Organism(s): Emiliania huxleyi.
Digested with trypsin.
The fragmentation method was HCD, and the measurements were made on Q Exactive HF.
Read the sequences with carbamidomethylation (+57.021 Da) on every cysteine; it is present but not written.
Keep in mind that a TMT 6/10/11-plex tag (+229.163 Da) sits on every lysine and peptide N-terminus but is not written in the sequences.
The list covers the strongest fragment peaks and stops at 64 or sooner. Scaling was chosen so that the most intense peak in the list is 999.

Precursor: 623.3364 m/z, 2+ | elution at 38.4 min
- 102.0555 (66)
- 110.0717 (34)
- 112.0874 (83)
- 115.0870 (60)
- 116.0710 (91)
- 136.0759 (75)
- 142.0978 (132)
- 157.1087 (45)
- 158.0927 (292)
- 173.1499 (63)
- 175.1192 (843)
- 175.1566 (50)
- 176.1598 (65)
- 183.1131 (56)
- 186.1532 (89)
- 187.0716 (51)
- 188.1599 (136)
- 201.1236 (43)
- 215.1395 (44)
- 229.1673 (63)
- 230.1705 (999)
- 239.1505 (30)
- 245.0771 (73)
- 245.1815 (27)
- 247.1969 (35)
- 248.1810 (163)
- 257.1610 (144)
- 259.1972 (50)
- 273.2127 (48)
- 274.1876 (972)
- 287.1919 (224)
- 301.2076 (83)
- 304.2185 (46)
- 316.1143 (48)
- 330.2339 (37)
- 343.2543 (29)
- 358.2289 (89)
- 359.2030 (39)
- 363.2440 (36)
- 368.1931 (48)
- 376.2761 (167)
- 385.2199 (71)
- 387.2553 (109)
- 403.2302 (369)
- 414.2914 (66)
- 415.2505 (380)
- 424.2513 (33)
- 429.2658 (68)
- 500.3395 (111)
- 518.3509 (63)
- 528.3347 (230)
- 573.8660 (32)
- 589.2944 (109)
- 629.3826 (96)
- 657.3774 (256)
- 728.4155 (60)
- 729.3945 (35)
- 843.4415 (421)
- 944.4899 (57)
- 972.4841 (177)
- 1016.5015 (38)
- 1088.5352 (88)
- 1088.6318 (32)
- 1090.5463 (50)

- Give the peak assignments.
  230.1705  whole tag
274.1876  y2
175.1192  y1
843.4415  b6
415.2505  b2
403.2302  y3
158.0927  y1-NH3
657.3774  b4
528.3347  b3
287.1919  b1
972.4841  b7
257.1610  y2-NH3
500.3395  a3
589.2944  y5
387.2553  a2
629.3826  a4
112.0874  immonium R-NH3
245.0771  int(DE)
385.2199  y3-H2O
102.0555  immonium E
728.4155  b5
944.4899  a7
187.0716  int(AD)
259.1972  a1
316.1143  int(EAD)
157.1087  y1-H2O

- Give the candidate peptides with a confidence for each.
  1. GQLEADEVR, probability 0.99

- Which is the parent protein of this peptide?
  Ammonium transporter (EHUX00137_LOCUS33238, A0A7S3WT26), residues 45 to 53; number of other genes with the same peptide: 3.

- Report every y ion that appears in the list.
  y1, y2, y3 and y5.

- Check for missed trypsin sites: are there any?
  No, none.